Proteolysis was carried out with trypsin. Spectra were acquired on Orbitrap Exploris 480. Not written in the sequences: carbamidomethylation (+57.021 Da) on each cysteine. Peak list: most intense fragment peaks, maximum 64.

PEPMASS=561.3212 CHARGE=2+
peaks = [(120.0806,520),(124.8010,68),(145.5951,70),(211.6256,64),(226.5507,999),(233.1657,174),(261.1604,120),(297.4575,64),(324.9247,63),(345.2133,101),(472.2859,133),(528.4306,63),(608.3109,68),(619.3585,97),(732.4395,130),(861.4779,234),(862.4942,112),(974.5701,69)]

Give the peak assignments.
472.2859 (y_4), 619.3585 (y_5 +F), 732.4395 (y_6 +L), 861.4779 (y_7 +E), 974.5701 (y_8 +L), 261.1604 (b_2 +FL), 233.1657 (a_2), 120.0806 (Imm-F)

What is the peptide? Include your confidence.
{"FLELFTVPR": 0.99}

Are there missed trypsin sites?
No missed sites.

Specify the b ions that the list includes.
b2.